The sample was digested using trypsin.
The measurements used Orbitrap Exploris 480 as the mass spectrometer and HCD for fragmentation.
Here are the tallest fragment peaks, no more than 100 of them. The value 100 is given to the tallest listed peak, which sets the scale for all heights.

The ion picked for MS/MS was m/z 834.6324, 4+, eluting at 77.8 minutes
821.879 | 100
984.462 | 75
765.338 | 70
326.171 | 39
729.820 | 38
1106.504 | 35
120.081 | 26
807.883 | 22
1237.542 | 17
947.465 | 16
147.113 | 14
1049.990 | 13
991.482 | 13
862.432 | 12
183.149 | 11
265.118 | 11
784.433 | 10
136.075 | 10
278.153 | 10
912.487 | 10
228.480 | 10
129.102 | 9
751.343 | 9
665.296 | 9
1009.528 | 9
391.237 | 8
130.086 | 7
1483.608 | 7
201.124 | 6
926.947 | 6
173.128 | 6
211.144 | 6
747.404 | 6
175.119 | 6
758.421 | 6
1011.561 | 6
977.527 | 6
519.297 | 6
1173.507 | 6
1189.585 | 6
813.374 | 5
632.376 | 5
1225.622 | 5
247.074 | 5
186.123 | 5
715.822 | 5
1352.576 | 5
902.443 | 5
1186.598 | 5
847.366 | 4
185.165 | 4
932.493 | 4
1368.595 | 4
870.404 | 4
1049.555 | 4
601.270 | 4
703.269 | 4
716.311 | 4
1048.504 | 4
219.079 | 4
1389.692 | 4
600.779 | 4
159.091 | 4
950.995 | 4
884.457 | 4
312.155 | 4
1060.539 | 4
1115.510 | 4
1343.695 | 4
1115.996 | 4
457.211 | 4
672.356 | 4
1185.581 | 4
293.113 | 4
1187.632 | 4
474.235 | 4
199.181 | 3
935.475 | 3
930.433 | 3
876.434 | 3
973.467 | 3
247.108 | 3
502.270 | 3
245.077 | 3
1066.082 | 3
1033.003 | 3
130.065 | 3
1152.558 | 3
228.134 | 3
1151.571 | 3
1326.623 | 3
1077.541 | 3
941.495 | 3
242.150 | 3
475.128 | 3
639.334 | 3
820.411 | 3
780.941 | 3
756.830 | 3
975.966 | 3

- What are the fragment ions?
  y1 +K 147.113 | y2 +M 278.153 | y3 +L 391.237 | y4 +Q 519.297 | y5 +L 632.376 | y6 +D 747.404 | y7 +D 862.432 | y8 +E 991.482 | y9 +D 1106.504 | y10 +M 1237.542 | y11 +M 1368.595 | y12 +D 1483.608 | y14++ +PL 847.366 | b9++ 600.779 | b10++ +E 665.296 | b11++ +E 729.820 | b12++ +A 765.338 | b13++ +L 821.879 | b14++ +P 870.404 | b15++ +L 926.947 | b16++ +D 984.462 | b17++ +M 1049.990 | b18++ +M 1115.510 | b22++ 1352.576 | y1-H2O 129.102 | y1-NH3 130.086 | y4-NH3 502.270 | y8-H2O 973.467 | y16-H2O++ 930.433 | b12-NH3++ 756.830 | b13-NH3++ 813.374 | internal LP-CO 183.149 | internal LP 211.144 | internal DM-CO 219.079 | internal LQ 242.150 | internal DE 245.077 | internal DM 247.074 | internal PLD 326.171 | internal PLDM 457.211 | internal DEDD 475.128

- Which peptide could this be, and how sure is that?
  1. RIEREEEEEEEALPLDMMDEDDLQLMK	99%

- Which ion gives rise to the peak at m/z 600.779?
  mz=600.779; ion=b9++; description=the first 9 residues (RIEREEEEE), charge 2+

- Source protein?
  Nucleolar complex protein 3 homolog (NOC3L, Q8WTT2), residues 75 to 101.

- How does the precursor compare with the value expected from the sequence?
  The calculated m/z equals 834.6295; accordingly, the error equals +3.4 ppm.

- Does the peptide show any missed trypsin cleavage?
  2: after R1 and R4.